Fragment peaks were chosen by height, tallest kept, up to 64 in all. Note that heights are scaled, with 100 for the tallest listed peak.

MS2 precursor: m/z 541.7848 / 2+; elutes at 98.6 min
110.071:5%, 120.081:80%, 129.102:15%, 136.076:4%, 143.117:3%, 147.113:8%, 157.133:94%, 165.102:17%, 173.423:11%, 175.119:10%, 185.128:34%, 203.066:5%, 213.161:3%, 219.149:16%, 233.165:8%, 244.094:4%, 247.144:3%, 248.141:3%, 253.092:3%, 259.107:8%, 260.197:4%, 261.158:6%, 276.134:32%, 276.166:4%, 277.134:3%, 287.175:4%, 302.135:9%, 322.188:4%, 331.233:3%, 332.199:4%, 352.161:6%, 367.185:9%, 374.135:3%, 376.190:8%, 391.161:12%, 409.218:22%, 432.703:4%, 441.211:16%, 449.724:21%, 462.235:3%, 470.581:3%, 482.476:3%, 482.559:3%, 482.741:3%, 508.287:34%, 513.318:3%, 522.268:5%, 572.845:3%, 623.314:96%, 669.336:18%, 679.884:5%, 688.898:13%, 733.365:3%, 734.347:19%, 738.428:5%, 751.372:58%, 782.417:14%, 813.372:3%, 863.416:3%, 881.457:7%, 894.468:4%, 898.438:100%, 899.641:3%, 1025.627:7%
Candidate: AIFQDVSFR
Probability: 0.99
Modified residues: none; Chemical formula: C50H75N13O14; Error: -0.6 ppm; Share of listed intensity explained: 74%; Bond coverage: 7 of 8; Observed mass: 1081.555 Da; Order not shown by the fragments: A1-I2
Fragment matches: 175.119: y1; 322.188: y2; 409.218: y3; 508.287: y4; 623.314: y5; 751.372: y6; 376.190: y6^2; 898.438: y7; 449.724: y7^2; 185.128: b2; 332.199: b3; 733.365: y6-H2O; 734.347: y6-NH3; 367.185: y6-H2O^2; 441.211: y7-NH3^2; 157.133: a2; 233.165: IF-CO internal; 244.094: QD internal; 248.141: FQ-CO internal; 261.158: IF internal; 276.134: FQ internal; 302.135: DVS internal; 391.161: FQD internal; 120.081: imm. F

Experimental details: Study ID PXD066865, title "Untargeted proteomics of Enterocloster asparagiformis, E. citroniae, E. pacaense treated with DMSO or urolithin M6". Conditions of this sample: material: cell lysate; treatment: vehicle (DMSO); time: 4 h. Digestion was done with trypsin. The measurements were made on Orbitrap Fusion.